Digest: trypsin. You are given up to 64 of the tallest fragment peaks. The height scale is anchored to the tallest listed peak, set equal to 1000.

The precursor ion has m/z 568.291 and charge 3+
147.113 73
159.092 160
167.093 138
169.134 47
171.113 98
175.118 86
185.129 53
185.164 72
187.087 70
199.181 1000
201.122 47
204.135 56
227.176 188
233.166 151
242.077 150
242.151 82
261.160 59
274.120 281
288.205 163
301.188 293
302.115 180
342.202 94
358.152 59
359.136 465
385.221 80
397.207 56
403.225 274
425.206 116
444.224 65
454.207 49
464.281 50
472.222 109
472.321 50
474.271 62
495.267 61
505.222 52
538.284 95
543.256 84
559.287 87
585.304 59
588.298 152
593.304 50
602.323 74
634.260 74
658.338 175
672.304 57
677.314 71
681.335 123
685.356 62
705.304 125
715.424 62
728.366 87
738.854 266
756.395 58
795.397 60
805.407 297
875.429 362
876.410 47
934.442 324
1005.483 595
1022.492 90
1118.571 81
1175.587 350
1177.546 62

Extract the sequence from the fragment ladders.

The neutral mass is 1701.851 Da for the 3+ precursor at m/z 568.291.

Here is the y series, read from the C-terminus and starting from water plus a proton (19.018):
y1 147.113: +128.095 = K
y2 204.135: +57.022 = G
y3 301.188: +97.053 = P
y4 495.267: +194.079 = H(+57.02)
y5 658.338: +163.071 = Y
y6 805.407: +147.069 = F
y7 934.442: +129.035 = E
y8 1005.483: +71.041 = A
y9 1118.571: +113.088 = L/I
y10 1175.587: +57.016 = G
How far from the last y ion to MH+? 527.27 = a gap, not read here

For the b series, read from the N-terminus and start from a proton (1.007):
b2 227.176: +226.169 = a mass that would fit L/I + L/I
b3 342.202: +115.026 = D
b5 585.304: +243.102 = possibly D + K, or D + Q, or E + N, or G + W (order not shown)

Between the cleavages of b 342.202 and y 1175.587, by the precursor mass: 186.08 = W

What the steps support is {226.169}DWGLAEFYH[+57.0215]PGK; they leave the rest open. Read L as L or I.

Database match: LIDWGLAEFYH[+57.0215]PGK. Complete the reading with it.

- LI: calculated 226.168, observed 226.169
Total: 1701.851 Da calculated, 1701.851 Da from the precursor.

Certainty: 0.90
Peak annotations: {"y1": 147.11, "y2": 204.14, "y3": 301.19, "y4": 495.27, "y5": 658.34, "y6": 805.41, "y7": 934.44, "y8": 1005.48, "y9": 1118.57, "y10": 1175.59, "y10 2+": 588.30, "y11 2+": 681.34, "y12 2+": 738.85, "y13 2+": 795.40, "b2": 227.18, "b3": 342.20, "b5": 585.30, "a2": 199.18, "internal GL": 171.11, "internal LA": 185.13, "internal GLA": 242.15, "internal DW-CO": 274.12, "internal DW": 302.12, "internal YH[+57.0215]": 358.15, "internal DWG": 359.14, "internal IDWG": 472.22, "internal FYH[+57.0215]": 505.22, "internal EFYH[+57.0215]": 634.26, "immonium W": 159.09}